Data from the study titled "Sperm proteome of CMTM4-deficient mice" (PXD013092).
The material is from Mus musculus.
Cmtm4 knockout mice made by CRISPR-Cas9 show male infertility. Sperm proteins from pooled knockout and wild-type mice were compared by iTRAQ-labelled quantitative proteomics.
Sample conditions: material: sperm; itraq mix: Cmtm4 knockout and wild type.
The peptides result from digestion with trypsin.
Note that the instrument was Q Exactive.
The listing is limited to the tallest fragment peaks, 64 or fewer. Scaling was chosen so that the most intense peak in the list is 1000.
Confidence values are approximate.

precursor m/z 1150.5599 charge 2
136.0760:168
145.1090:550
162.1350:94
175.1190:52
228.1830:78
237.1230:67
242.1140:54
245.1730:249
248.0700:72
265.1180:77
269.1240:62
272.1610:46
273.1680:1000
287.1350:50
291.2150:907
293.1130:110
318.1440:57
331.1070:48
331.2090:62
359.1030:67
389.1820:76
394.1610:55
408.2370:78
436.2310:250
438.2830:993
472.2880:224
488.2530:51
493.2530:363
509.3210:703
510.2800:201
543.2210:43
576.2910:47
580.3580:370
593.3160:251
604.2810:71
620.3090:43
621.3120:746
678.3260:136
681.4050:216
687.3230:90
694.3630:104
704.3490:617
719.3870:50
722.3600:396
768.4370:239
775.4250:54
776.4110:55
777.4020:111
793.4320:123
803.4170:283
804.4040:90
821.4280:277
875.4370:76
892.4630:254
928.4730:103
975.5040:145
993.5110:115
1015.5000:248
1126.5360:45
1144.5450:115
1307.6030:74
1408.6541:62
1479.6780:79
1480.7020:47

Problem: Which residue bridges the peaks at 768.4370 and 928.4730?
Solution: Measured gap 160.0360 versus residue mass 160.0306: a match to cysteine (C) with carbamidomethylation.

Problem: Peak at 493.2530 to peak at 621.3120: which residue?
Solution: Gap of 128.0590 observed, consistent with residue mass 128.0586 for glutamine (Q).

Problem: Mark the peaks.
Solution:
  291.22 y(1) +K[iTRAQ4plex]
  438.28 y(2) +F
  509.32 y(3) +A
  580.36 y(4) +A
  681.41 y(5) +T
  768.44 y(6) +S
  928.47 y(7) +C[Carbamidomethyl]
  1015.50 y(8) +S
  1144.55 y(9) +E
  1307.60 y(10) +Y
  1408.65 y(11) +T
  1479.68 y(12) +A
  273.17 b(1) +[iTRAQ4plex]-Q
  436.23 b(2) +Y
  493.25 b(3) +G
  621.31 b(4) +Q
  722.36 b(5) +T
  821.43 b(6) +V
  892.46 b(7) +A
  993.51 b(8) +T
  1126.54 y(9)-H2O
  604.28 b(4)-NH3
  704.35 b(5)-H2O
  803.42 b(6)-H2O
  804.40 b(6)-NH3
  875.44 b(7)-NH3
  975.50 b(8)-H2O
  245.17 a(1)
  408.24 a(2)
  593.32 a(4)
  694.36 a(5)
  793.43 a(6)
  237.12 internal TY-CO
  248.07 internal SC[Carbamidomethyl]
  265.12 internal TY
  269.12 internal GQT-H2O
  272.16 internal TVA
  287.14 internal GQT
  293.11 internal YE
  394.16 internal TYE
  136.08 immonium Y
  145.11 whole tag

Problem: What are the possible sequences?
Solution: [iTRAQ4plex]-QYGQTVATYESC[Carbamidomethyl]STAAFK[iTRAQ4plex], probability 99%

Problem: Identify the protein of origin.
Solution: Carnitine O-palmitoyltransferase 2, mitochondrial (Cpt2, P52825), residues 478 to 495.

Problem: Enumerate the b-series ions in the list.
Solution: b1, b2, b3, b4, b5, b6, b7 and b8.

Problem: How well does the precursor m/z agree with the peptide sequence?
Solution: theoretical_mz=1150.5590; error=+0.8 ppm.